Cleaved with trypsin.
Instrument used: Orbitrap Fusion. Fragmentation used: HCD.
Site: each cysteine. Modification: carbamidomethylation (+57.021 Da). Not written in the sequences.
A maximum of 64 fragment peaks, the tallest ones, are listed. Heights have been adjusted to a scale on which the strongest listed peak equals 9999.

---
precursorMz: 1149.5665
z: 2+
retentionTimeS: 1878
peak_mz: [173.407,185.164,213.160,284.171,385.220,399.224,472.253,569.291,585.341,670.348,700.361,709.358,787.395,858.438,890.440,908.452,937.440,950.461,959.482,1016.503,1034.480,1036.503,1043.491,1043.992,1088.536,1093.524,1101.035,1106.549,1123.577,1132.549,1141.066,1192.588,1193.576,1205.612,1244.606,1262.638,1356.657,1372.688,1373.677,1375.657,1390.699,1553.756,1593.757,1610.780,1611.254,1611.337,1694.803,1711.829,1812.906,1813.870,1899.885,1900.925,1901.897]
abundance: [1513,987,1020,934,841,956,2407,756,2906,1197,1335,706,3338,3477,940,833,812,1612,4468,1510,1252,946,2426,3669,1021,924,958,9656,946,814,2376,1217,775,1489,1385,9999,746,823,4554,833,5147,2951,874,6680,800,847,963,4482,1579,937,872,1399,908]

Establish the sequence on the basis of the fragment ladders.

For the precursor at m/z 1149.5665 in charge state 2+, the neutral mass is 2297.118 Da.

With water plus a proton (19.018) as the starting point, the y ladder from the C-terminus reads:
y2 284.171: +265.153 = a mass that would fit H + K
y3 385.220: +101.049 = T
y4 472.253: +87.033 = S
y5 585.341: +113.088 = L/I
y6 700.361: +115.020 = D
y7 787.395: +87.034 = S
y8 858.438: +71.043 = A
y9 959.482: +101.044 = T
y10 1106.549: +147.067 = F
y11 1205.612: +99.063 = V
y12 1262.638: +57.026 = G
y13 1390.699: +128.061 = Q
y14 1553.756: +163.057 = Y
y15 1610.780: +57.024 = G
y16 1711.829: +101.049 = T
Delta mass, final y ion to intact peptide (MH+): 586.30 = a gap of unknown composition

The b ladder begins at 1.007 (a proton) and is read from the N-terminus:
b2 213.160: +212.153 = a mass that would fit L/I + V
b? 399.224: +186.064 = a mass that would fit W, or A + D, or E + G
b? 1036.503: +637.279 = a gap of unknown composition
b? 1093.524: +57.021 = G
b? 1192.588: +99.064 = V

From b 399.224, y 1711.829 and the neutral mass: 188.08 = a mass that would fit G + M, or S + T

From these steps alone: [212.153 Da][186.064 Da][188.08 Da]TGYQGVFTASDLST[265.153 Da]. I and L are not distinguished.

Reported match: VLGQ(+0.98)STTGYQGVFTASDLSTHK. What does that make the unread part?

Gap 212.153 -> VL (212.152)
Gap 186.064 -> GQ(+0.98) (186.064)
Gap 188.08 -> ST (188.080)
Gap 265.153 -> HK (265.154)
The peptide's calculated mass is 2297.118 Da.

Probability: 95%
Peak annotations:
1262.638 → y12
1106.549 → y10
1610.780 → y15
1390.699 → y13
1373.677 → y13-NH3
1711.829 → y16
959.482 → y9
1043.992 → y20++ M+1
858.438 → y8
787.395 → y7
1553.756 → y14
585.341 → y5
1043.491 → y20++
472.253 → y4
1141.066 → parent-NH3++
950.461 → y18++
1205.612 → y11
700.361 → y6
1034.480 → y20-H2O++
1192.588 → b12
670.348 → b7-H2O
1088.536 → y10-H2O
213.160 → b2
185.164 → a2
1694.803 → y16-NH3
399.224 → b4
1036.503 → b10
284.171 → y2
1093.524 → b11
1593.757 → y15-NH3
385.220 → y3
1372.688 → y13-H2O
569.291 → b6-H2O